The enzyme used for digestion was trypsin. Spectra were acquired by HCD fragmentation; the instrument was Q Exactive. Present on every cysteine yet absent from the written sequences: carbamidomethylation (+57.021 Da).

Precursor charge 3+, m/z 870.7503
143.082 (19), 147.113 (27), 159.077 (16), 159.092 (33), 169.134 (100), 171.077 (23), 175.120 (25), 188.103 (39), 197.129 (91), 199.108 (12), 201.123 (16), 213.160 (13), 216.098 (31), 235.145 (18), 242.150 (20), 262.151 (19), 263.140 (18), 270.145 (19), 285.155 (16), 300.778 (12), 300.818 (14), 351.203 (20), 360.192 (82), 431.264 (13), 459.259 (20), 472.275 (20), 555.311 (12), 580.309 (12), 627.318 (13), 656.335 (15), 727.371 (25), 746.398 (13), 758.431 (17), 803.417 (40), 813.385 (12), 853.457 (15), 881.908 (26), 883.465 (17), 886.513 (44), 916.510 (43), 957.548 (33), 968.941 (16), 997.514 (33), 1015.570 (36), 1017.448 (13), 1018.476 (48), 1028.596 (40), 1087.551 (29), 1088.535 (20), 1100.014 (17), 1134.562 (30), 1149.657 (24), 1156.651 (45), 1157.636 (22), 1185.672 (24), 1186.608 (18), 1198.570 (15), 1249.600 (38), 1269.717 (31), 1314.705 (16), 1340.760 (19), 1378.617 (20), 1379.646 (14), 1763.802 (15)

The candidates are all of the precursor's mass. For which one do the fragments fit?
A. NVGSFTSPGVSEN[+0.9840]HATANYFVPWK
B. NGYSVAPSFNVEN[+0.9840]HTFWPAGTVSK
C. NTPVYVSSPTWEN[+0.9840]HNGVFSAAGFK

The answer is NTPVYVSSPTWEN[+0.9840]HNGVFSAAGFK, option C. Tally of matched b and y ions: 1 for A, 1 for B and 14 for C.

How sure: probable, 95%
Fragment ions: {"y1": 147.113, "y3": 351.203, "y6": 580.309, "y7": 727.371, "y9": 883.465, "y10": 997.514, "y11": 1134.562, "y12": 1249.600, "y13": 1378.617, "y16(2+)": 881.908, "y18(2+)": 968.941, "y19(2+)": 1018.476, "y20(2+)": 1100.014, "b2": 216.098, "b6-H2O": 656.335, "a2": 188.103, "a3": 285.155, "internal PVY": 360.192, "internal PVYV": 459.259, "imm W": 159.092}